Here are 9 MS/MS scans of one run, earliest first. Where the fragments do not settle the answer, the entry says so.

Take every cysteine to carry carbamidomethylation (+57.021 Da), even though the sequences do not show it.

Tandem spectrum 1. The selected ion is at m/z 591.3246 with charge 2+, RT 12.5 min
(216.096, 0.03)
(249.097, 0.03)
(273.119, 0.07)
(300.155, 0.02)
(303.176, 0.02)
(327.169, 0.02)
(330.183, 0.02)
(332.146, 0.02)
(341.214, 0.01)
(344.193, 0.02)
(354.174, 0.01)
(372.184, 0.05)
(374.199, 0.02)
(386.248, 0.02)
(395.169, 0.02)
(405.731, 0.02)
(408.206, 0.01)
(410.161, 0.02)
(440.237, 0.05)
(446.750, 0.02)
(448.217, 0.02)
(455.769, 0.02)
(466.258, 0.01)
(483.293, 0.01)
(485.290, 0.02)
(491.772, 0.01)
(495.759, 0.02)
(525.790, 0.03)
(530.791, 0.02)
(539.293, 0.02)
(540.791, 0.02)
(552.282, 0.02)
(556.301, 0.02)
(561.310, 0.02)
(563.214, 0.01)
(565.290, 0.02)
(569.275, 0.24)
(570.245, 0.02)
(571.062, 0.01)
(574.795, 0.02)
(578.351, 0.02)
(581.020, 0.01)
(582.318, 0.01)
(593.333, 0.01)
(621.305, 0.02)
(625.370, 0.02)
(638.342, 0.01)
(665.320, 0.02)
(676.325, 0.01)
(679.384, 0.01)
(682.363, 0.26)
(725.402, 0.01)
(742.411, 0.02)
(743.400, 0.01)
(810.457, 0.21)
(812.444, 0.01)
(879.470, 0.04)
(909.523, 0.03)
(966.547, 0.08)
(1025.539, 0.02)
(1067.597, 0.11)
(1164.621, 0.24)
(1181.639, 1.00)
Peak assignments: b2 (216.096) | b3 (273.119) | y2 (303.176) | a4 (344.193) | b4-H2O (354.174) | b4 (372.184) | int. EHQ (395.169) | y6²⁺ (405.731) | y3 (440.237) | y7-NH3²⁺ (446.750) | b9-NH3²⁺ (495.759) | y9-NH3²⁺ (525.790) | y4 (569.275) | precursor-H2O²⁺ (582.318) | y5 (682.363) | b7 (742.411) | y6 (810.457) | b8 (879.470) | y7 (909.523) | y8 (966.547) | y9 (1067.597) | precursor (1181.639)
Top hit: NTGVKIEHQR (99%)
PTMs: none
Monoisotopic mass: 1180.6313 Da
Error: +2.9 ppm
Source protein: Bifunctional protein PutA (putA, A0A0H3C5Q1)
Neutral mass: 1180.635 Da

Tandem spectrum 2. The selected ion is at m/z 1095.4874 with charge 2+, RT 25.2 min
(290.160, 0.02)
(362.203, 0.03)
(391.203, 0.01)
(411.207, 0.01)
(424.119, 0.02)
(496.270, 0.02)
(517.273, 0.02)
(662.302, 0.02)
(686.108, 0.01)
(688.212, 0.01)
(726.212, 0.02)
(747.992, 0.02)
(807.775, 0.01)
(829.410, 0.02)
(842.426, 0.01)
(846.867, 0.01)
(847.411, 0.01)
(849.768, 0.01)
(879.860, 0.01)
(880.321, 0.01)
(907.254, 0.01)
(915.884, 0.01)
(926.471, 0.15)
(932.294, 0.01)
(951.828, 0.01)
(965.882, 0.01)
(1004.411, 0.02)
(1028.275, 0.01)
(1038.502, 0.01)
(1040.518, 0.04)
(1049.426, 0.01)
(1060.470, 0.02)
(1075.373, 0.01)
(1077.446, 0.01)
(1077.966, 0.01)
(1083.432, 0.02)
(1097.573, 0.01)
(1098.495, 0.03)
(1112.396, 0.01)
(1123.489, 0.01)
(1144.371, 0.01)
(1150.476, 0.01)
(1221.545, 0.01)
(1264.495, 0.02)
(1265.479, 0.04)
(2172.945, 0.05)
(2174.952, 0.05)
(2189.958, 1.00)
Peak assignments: b3 (362.203) | y4 (517.273) | b7 (662.302) | y7 (829.410) | y8 (926.471) | y9 (1040.518) | b11 (1150.476) | b12 (1264.495) | precursor (2189.958)
Top hit: YVVAGGDDDEENPPSQDINR (90%)
PTMs: none
Monoisotopic mass: 2188.9509 Da
Error: +4.3 ppm
Source protein: DNA gyrase inhibitor YacG (yacG, B8GYW7)
Neutral mass: 2188.960 Da

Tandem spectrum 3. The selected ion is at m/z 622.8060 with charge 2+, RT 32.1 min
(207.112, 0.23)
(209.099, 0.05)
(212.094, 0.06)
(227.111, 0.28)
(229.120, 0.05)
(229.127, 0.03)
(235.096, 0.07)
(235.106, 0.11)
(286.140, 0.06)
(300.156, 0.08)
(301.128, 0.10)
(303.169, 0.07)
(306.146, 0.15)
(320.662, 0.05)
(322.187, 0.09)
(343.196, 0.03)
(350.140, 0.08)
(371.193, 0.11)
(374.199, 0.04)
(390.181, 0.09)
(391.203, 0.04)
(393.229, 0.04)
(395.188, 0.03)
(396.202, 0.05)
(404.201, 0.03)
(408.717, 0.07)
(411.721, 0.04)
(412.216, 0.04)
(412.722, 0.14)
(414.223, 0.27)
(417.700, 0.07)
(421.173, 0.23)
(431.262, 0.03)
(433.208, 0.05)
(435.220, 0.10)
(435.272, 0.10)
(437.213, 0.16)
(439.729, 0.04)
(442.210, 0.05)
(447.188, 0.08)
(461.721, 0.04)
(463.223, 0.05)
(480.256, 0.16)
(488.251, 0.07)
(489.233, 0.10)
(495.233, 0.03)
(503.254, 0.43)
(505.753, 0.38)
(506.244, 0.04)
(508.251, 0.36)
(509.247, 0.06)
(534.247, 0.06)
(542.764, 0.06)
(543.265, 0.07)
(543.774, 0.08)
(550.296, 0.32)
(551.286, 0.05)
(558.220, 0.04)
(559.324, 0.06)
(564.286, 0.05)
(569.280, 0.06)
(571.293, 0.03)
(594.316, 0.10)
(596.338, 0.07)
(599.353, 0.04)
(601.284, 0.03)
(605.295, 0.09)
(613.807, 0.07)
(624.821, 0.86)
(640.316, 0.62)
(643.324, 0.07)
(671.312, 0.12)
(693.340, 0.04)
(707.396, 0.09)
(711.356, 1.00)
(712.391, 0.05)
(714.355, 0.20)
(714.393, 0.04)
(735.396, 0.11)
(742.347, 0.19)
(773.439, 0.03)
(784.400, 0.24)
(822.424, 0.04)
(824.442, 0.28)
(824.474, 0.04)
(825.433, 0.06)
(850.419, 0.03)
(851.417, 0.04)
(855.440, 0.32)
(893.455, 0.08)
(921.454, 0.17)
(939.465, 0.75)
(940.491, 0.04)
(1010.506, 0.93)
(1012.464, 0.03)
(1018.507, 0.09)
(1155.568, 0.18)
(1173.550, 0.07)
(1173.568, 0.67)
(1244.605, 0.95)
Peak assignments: a2 (207.112) | b2 (235.106) | int. EGL (300.156) | b3 (306.146) | y6²⁺ (320.662) | int. AEGL (371.193) | int. YAEG (421.173) | y9-NH3²⁺ (461.721) | y10²⁺ (505.753) | b6 (605.295) | precursor-H2O²⁺ (613.807) | y6 (640.316) | y9-H2O (921.454) | y9 (939.465) | y10 (1010.506) | y11-H2O (1155.568) | y11 (1173.568) | precursor (1244.605)
Top hit: AYAEGLM[Oxidation]AGFAK (40%); else AYAEGM[Oxidation]LAGFAK (30%)
Neutral mass: 1243.597 Da

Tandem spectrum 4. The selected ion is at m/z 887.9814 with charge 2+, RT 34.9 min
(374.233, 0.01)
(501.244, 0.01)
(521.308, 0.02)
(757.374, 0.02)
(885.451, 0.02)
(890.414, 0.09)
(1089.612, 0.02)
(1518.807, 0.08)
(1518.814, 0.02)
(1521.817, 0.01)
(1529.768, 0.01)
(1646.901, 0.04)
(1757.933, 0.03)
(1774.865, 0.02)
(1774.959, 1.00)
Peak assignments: y4 (374.233) | y5 (521.308) | b9 (885.451) | y10 (1089.612) | y14 (1518.807) | b15 (1529.768) | y15 (1646.901) | precursor (1774.959)
Top hit: GAKPFNAAQQQLFGAVK (90%)
PTMs: none
Monoisotopic mass: 1773.9526 Da
Error: -2.5 ppm
Source protein: Carboxypeptidase G2 (CCNA_01677, A0A0H3C8N3)
Neutral mass: 1773.948 Da

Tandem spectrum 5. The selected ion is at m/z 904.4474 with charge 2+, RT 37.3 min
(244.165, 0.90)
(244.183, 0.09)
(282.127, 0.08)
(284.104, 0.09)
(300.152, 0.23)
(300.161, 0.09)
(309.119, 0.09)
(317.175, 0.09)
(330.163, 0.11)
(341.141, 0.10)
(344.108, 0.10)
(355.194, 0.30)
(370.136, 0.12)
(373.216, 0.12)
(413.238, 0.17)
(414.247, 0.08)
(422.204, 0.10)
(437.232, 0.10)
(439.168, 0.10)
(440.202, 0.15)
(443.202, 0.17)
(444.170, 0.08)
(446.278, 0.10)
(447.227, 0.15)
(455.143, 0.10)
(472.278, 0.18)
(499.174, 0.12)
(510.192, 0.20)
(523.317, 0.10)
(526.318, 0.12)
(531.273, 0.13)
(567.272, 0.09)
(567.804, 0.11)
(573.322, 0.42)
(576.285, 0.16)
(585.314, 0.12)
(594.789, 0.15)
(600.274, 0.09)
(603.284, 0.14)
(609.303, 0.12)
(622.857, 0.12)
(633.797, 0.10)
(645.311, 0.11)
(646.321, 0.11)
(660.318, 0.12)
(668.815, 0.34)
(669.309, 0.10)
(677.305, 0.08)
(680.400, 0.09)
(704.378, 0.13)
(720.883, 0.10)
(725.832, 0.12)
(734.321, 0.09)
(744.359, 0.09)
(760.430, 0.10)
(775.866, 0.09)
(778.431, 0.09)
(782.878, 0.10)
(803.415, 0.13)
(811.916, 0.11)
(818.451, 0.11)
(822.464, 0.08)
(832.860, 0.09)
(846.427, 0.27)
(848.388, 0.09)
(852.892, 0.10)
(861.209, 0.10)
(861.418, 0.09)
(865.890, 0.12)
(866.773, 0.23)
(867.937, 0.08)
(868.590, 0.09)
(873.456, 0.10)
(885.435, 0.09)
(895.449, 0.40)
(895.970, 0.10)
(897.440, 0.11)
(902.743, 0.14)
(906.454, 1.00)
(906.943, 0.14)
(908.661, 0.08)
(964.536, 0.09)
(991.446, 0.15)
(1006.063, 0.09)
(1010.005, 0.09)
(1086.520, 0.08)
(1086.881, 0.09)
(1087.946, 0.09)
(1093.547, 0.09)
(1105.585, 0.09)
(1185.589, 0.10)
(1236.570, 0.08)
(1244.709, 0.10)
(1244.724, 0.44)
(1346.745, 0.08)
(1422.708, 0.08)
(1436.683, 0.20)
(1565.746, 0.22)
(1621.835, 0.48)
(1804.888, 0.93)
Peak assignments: y2 (244.165) | y3-H2O (355.194) | y4 (472.278) | y5 (573.322) | b12²⁺ (668.815) | y6 (704.378) | b14²⁺ (782.878) | precursor-H2O²⁺ (895.449) | b9 (991.446) | b10-H2O (1086.520) | y10-H2O (1185.589) | y14 (1621.835)
Top hit: ADVTAFDRDLMTVEPK (90%)
PTMs: none
Monoisotopic mass: 1806.8822 Da
Error: -1.1 ppm
Source protein: Metal-dependent hydrolase (CCNA_00695, A0A0H3C7L1)
Neutral mass: 1806.880 Da

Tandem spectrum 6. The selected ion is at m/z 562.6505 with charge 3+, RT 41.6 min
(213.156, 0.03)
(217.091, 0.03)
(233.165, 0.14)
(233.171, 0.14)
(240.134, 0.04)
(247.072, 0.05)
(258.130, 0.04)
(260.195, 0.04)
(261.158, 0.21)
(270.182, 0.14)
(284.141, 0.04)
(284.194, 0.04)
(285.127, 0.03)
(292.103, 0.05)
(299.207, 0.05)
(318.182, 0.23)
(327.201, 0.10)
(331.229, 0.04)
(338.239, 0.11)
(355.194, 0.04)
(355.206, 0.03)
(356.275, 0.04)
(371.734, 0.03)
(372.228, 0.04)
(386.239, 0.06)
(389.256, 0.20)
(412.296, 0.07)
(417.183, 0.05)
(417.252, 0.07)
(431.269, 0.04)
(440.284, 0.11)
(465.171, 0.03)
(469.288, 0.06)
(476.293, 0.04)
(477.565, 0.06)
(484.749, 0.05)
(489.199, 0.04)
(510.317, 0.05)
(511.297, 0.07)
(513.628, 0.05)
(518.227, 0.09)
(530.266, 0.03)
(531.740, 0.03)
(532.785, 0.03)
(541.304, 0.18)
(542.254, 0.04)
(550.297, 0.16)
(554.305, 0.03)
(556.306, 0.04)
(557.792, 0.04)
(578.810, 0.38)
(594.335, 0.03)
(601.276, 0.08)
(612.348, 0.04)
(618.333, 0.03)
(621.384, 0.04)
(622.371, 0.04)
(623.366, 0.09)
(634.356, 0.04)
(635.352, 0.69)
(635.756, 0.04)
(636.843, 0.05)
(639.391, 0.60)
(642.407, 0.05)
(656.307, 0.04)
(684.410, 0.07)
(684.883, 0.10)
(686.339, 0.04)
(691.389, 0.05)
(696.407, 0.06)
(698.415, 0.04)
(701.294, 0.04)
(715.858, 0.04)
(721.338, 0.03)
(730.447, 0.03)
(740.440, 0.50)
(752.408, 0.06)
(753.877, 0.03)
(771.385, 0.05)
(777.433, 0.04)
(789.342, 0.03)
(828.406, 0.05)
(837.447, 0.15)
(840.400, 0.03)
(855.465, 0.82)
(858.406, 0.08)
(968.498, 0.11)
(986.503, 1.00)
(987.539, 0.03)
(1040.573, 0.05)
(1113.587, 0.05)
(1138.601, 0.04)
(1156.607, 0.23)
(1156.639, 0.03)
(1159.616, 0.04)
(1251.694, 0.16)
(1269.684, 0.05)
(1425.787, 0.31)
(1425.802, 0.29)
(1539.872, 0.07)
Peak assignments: a2 (233.165) | int. PAA (240.134) | int. MD (247.072) | b2 (261.158) | int. LGV (270.182) | int. LGL (284.194) | b3 (318.182) | int. GVLG (327.201) | int. TPR (355.206) | y4 (386.239) | a4 (389.256) | b4 (417.252) | y9-H2O²⁺ (484.749) | y15³⁺ (513.628) | y10²⁺ (550.297) | y11²⁺ (578.810) | y6-NH3 (622.371) | y12²⁺ (635.352) | y6 (639.391) | y13²⁺ (684.883) | y7 (740.440) | y8-H2O (837.447) | y8 (855.465) | y9-H2O (968.498) | y9 (986.503) | y11-H2O (1138.601) | y11 (1156.607) | y12-H2O (1251.694) | y12 (1269.684) | y14 (1425.787)
Top hit: FLGVLGLMDTPRPAAK (99%)
PTMs: none
Monoisotopic mass: 1684.9334 Da
Error: -2.2 ppm
Source protein: P-type Zn(2+) transporter (CCNA_02811, A0A0H3CA19)
Neutral mass: 1684.930 Da

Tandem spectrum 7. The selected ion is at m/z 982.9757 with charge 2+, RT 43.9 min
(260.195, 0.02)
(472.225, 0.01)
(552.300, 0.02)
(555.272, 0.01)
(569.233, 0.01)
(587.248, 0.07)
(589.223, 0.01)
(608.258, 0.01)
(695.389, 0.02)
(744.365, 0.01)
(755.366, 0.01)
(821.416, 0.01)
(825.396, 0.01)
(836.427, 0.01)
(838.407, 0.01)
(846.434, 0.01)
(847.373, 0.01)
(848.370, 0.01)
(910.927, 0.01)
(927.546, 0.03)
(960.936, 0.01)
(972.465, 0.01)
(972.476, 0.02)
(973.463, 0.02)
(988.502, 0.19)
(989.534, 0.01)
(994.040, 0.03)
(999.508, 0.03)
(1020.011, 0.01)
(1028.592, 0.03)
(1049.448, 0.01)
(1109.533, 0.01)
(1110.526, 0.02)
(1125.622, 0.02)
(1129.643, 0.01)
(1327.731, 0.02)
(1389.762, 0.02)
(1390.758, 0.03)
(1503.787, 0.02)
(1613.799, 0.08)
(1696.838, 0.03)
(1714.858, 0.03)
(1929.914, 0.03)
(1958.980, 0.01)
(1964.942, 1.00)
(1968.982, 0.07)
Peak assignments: y2 (260.195) | y4 (552.300) | y9²⁺ (555.272) | y7 (825.396) | b7-H2O (838.407) | y8 (972.465) | y9 (1109.533) | y13 (1613.799) | y14-H2O (1696.838) | y14 (1714.858) | precursor (1964.942)
Top hit: YSTPFFLHFASDYEIK (90%)
PTMs: none
Monoisotopic mass: 1963.9356 Da
Error: +0.6 ppm
Source protein: 2-oxoglutarate-dependent ethylene/succinate-forming enzyme (CCNA_00200, A0A0H3C4P2)
Neutral mass: 1963.937 Da

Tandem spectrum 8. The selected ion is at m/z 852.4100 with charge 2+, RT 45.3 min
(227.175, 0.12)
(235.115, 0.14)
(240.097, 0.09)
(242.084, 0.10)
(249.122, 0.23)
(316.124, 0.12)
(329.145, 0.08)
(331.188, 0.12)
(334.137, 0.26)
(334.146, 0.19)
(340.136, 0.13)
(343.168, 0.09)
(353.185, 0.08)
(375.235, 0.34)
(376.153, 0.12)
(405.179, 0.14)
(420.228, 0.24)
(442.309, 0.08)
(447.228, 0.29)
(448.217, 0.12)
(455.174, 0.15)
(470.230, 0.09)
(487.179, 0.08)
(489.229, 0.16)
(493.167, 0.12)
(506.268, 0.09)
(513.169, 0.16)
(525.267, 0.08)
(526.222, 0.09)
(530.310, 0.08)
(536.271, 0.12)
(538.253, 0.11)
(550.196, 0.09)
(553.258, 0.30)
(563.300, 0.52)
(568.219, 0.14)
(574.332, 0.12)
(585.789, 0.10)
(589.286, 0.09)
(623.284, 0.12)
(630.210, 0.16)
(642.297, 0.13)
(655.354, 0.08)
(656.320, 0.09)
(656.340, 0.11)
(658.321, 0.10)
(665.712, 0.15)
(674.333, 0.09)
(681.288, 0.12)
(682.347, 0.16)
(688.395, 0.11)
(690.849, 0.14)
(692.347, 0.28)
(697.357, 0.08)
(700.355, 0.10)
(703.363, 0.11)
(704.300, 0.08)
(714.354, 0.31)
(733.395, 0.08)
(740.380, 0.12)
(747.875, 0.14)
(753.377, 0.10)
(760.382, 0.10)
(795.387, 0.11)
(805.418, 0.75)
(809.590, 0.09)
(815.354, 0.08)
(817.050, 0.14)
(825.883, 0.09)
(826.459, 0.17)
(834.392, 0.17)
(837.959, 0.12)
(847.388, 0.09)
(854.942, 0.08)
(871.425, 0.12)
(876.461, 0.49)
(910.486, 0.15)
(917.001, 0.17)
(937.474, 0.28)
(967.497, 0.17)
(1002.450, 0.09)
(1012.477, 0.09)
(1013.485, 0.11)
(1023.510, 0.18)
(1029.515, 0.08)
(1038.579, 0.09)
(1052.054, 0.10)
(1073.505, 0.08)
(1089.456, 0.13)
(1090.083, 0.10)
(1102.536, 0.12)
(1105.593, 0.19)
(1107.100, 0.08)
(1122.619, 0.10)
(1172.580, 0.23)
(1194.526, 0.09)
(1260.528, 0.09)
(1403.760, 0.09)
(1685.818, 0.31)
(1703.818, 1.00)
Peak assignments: a2 (249.122) | b3-H2O (316.124) | b3 (334.137) | y3 (375.235) | int. GLSM[Oxidation] (405.179) | b4 (447.228) | y4 (506.268) | y5 (563.300) | y10²⁺ (585.789) | y6-H2O (674.333) | b6 (681.288) | y6 (692.347) | y13²⁺ (714.354) | y7 (805.418) | y8 (876.461) | b9 (1012.477) | b9 isotope (1013.485) | y9 (1023.510) | precursor (1703.818)
Top hit: FEGLSM[Oxidation]FAIEGMLSR (99%)
PTMs: oxidation on M6
Monoisotopic mass: 1702.8059 Da
Error: -0.2 ppm
Source protein: Glycosyltransferase (CCNA_00466, A0A0H3C5G9)
Neutral mass: 1702.805 Da

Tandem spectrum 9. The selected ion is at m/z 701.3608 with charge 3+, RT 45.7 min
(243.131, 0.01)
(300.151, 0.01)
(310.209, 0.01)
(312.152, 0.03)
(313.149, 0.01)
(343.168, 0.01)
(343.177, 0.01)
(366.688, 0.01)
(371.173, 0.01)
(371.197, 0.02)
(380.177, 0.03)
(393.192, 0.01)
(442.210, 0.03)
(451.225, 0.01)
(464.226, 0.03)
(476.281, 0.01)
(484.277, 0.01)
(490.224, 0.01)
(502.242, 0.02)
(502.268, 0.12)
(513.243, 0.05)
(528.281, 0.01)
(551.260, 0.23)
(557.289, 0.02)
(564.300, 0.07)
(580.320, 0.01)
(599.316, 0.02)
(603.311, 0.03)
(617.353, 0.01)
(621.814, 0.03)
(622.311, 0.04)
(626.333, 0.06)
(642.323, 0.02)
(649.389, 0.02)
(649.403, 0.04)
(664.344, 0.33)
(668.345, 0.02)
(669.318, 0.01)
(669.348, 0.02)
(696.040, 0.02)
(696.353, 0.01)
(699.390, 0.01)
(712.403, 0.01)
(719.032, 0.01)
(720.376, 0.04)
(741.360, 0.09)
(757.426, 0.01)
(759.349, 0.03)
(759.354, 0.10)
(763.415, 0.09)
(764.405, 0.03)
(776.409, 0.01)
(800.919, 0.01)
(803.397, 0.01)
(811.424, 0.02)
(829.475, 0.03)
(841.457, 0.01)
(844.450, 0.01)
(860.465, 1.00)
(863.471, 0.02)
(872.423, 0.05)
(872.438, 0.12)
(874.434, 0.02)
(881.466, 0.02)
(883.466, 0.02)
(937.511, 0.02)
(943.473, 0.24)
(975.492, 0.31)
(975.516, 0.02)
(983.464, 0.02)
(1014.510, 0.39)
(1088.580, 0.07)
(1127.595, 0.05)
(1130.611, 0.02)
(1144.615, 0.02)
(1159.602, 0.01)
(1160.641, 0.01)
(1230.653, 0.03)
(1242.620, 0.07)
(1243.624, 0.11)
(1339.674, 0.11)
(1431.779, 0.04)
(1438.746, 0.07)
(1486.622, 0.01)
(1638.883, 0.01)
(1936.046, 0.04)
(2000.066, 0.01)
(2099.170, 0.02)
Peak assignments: int. DPV (312.152) | b6-H2O²⁺ (371.173) | b6²⁺ (380.177) | y3 (393.192) | int. PCIA (442.210) | y4 (464.226) | b4 (502.268) | y5 (551.260) | b10²⁺ (564.300) | b5 (599.316) | b11²⁺ (621.814) | b11²⁺ isotope (622.311) | int. PCIAAL (626.333) | y6 (664.344) | b6 (759.354) | y7 (763.415) | b14²⁺ (776.409) | y15²⁺ (800.919) | b15-NH3²⁺ (811.424) | y8 (860.465) | b7 (872.438) | b8 (943.473) | y9 (975.492) | b9 (1014.510) | y10 (1088.580) | b10 (1127.595) | y11 (1159.602) | y12 (1230.653) | b11 (1242.620) | b12 (1339.674) | b13 (1438.746)
Top hit: KLEMPCIAALDPVISAMSR (99%)
PTMs: only the fixed ones
Monoisotopic mass: 2101.0734 Da
Error: -6.1 ppm
Source protein: Putative pyruvate, phosphate dikinase regulatory protein (CC_0001, Q9AC59)
Neutral mass: 2101.061 Da

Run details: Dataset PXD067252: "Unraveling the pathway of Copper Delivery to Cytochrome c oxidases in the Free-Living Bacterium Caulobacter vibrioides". The sample was obtained from Caulobacter vibrioides NA1000. The sample: strain: NA1000; material: whole cells. Digestion enzyme: trypsin. For these measurements the instrument was timsTOF Pro.